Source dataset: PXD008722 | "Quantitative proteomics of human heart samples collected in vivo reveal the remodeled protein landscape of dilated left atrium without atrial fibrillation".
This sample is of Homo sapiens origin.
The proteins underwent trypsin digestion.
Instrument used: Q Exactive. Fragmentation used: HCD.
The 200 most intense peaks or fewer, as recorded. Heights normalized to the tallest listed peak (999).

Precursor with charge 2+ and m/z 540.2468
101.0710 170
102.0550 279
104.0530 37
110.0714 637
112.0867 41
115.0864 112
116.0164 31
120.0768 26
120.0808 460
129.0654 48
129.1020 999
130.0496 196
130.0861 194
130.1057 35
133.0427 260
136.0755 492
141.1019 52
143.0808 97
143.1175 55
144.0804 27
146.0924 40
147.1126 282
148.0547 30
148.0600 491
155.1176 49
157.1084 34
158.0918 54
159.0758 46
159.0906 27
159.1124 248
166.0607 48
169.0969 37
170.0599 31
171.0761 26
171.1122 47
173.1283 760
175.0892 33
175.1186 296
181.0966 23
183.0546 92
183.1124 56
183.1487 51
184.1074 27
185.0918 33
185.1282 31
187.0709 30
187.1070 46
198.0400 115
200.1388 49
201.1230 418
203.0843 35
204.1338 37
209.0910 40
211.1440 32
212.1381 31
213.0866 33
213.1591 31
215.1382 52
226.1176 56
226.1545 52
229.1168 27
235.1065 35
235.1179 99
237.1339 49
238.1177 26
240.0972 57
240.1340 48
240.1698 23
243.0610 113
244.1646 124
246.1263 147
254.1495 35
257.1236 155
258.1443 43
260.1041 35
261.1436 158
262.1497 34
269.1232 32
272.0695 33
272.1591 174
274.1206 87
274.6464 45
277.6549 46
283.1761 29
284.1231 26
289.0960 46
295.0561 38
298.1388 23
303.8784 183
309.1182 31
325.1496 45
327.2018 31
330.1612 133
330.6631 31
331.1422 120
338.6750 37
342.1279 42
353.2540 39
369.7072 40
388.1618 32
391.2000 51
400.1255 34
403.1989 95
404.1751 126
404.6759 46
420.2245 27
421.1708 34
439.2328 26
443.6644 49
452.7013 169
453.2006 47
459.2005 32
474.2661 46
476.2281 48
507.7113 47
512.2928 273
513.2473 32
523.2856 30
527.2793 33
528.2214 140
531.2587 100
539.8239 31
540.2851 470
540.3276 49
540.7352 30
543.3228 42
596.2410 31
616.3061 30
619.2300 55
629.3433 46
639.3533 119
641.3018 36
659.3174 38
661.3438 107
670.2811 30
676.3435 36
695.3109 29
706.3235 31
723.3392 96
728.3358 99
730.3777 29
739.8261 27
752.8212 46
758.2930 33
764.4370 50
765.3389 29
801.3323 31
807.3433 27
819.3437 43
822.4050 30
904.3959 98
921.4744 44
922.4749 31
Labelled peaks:
mz,ion
148.0600,y1 +E
261.1436,y2 +I
421.1708,y3 +C[Carbamidomethyl]
201.1230,b2 +TV
272.1591,b3 +A
403.1989,b4 +M
531.2587,b5 +Q
659.3174,b6 +Q
819.3437,b7 +C[Carbamidomethyl]
130.0496,y1-H2O
183.1124,b2-H2O
254.1495,b3-H2O
513.2473,b5-H2O
641.3018,b6-H2O
801.3323,b7-H2O
173.1283,a2
244.1646,a3
331.1422,internal AMQ
388.1618,internal MQQ
459.2005,internal AMQQ
101.0710,Q immonium
102.0550,E immonium
104.0530,M immonium
133.0427,C(cam) immonium
262.1497,y2 13C
Leading candidate: TVAMQQC[Carbamidomethyl]IE
Conf.: 0.99
Other candidates: nothing close
Error: +0.3 ppm
Intensity explained: 27%
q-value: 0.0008
From protein: Methionyl-tRNA formyltransferase, mitochondrial (MTFMT, Q96DP5)
Precursor neutral mass: 1078.479 Da